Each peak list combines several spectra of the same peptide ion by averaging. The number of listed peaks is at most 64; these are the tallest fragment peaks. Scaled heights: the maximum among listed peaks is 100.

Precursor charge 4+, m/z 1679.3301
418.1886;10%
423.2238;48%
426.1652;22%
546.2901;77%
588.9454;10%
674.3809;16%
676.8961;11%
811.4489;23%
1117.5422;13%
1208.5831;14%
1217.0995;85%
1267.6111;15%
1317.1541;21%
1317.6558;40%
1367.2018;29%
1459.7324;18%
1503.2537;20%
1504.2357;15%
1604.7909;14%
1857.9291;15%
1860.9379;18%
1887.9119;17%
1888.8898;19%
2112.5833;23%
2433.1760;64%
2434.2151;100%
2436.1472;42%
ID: DYFPEPVTVSWNSGALTSGVHTFPAVLQ[+0.9840]SSGLYSLSSVVTVPSSSLGTQTYIC[+57.0215]NVNHKPSNTK
Probability correct: 30%
Other candidates: DYFPEPVTVSWN[+0.9840]SGALTSGVHTFPAVLQSSGLYSLSSVVTVPSSSLGTQTYIC[+57.0215]NVNHKPSNTK, 30%; another sequence or form, 40%
These differ only in where the modification sits.
Peaks accounted for, taking the likeliest candidate:
internal PEPV 423.2238
b3 426.1652
y5 546.2901
y6 674.3809
y7 811.4489
b10-18 1117.5422
y22-17(2+) 1208.5831
y22(2+) 1217.0995
y24(2+) 1317.1541
y24(2+) isotope 1317.6558
y27(2+) 1459.7324
y28(2+) 1503.2537
y16-17 1887.9119
y16-17 isotope 1888.8898
y22 2433.1760
y22 isotope 2434.2151

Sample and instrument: MS2 fragmentation method: HCD.